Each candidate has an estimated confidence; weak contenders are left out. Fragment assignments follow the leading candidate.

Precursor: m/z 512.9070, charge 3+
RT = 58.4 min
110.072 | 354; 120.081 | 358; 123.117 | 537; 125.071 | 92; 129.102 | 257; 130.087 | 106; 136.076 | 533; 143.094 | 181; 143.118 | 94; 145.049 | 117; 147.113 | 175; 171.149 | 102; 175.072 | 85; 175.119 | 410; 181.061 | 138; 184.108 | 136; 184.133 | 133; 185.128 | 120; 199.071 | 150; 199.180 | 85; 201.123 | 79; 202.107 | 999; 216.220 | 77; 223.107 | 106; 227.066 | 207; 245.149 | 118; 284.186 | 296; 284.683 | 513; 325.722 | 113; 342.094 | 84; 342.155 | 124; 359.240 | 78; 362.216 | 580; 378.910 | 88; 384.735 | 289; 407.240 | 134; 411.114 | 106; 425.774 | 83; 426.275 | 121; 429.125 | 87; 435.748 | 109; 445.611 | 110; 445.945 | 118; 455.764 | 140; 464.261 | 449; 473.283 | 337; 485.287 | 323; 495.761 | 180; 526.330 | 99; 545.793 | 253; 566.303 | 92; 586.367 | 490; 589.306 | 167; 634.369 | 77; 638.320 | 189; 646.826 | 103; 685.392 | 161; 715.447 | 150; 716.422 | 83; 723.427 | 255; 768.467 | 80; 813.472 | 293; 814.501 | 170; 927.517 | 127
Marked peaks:
mz,ion
362.216,y6^2+
136.076,imm. Y
586.367,y5
464.261,y8^2+
175.119,y1
120.081,imm. F
110.072,imm. H
473.283,y4
723.427,y6
545.793,y9^2+
227.066,b2-H2O
589.306,y10^2+
927.517,y8
342.155,int. GFH
435.748,y7^2+
646.826,y11^2+
429.125,b4-H2O
342.094,b3-H2O
359.240,y3
Ranked matches: {"EDDSYGFHLNAIR": "99%"}
Mods: none; Elemental formula: C67H97N19O23; Calculated monoisotopic mass: 1535.7005 Da; Mass error: -0.8 ppm; Intensity explained: 39%; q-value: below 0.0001; Measured neutral mass: 1535.699 Da; Residues the ladder does not order: E1-D2, A11-I12

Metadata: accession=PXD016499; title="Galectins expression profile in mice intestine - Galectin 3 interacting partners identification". The sample originates from Mus musculus. Sample details: strain: C57BL/6; material: jejunum enterocytes. Cleaved with trypsin. Ion dissociation was performed by HCD.